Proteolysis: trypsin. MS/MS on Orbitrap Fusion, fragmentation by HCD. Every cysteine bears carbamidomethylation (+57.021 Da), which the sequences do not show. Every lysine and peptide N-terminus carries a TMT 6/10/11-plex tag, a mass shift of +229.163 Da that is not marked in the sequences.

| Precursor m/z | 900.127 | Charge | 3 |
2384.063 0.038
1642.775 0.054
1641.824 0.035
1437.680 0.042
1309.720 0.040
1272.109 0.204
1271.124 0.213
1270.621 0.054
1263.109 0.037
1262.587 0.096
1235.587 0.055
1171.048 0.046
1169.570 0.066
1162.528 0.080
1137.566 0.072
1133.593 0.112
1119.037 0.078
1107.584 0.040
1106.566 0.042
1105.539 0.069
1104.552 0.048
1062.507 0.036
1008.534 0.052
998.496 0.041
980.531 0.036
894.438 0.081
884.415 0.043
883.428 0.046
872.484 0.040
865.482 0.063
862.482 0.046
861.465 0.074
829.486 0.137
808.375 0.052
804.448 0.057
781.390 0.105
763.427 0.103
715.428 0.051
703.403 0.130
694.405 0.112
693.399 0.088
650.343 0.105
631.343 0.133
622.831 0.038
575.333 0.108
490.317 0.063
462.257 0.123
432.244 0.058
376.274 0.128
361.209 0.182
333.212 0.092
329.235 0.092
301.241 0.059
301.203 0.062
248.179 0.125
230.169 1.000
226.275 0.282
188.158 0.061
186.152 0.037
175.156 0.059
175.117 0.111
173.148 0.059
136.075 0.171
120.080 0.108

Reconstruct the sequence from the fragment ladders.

For the precursor at m/z 900.127 in charge state 3+, the neutral mass is 2697.359 Da.

y ladder, read from the C-terminal end, beginning with water plus a proton (19.018):
y1 376.274: +357.256 = K(+229.16)
y2 490.317: +114.043 = N
y3 650.343: +160.026 = C(+57.02)
y4 763.427: +113.084 = L/I
y5 862.482: +99.055 = V
Intact peptide (MH+) less the final y ion: 1835.88 = unidentified residues

The b series goes from the N-terminus, and its starting value is a proton (1.007):
b1 361.209: +360.202 = M with the terminal +229.16
b2 462.257: +101.048 = T
b3 575.333: +113.076 = L/I
b4 703.403: +128.070 = Q
b5 804.448: +101.045 = T
b6 861.465: +57.017 = G
b7 1008.534: +147.069 = F
b8 1137.566: +129.032 = E
b(n) 1437.680: +300.114 = maybe H + Y, or N + W; order not shown

Given the precursor mass, the b ion at 1437.680 and the y ion at 862.482 break bonds that are 399.21 apart: unidentified residues

Together the steps give MTLQTGFE[300.114 Da][399.21 Da]VLCNK, with each open stretch written as its mass. Leu and Ile weigh the same, so both are written L.

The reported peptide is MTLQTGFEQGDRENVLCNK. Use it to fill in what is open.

QGD accounts for the 300.114 gap (calc. 300.107).
REN accounts for the 399.21 gap (calc. 399.187).
Calculated mass 2697.362 Da; observed 2697.359 Da.

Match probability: 99%
Explained peaks: 120.080 Imm-F; 230.169 tag ion; 333.212 a1; 361.209 b1; 376.274 y1; 462.257 b2; 490.317 y2; 575.333 b3; 622.831 y8-NH3++; 631.343 y8++; 650.343 y3; 703.403 b4; 763.427 y4; 781.390 y11++; 804.448 b5; 861.465 b6; 862.482 y5; 894.438 precursor-NH3+++; 998.496 y15++; 1008.534 b7; 1062.507 y16++; 1119.037 y17++; 1137.566 b8; 1169.570 y18++; 1437.680 b11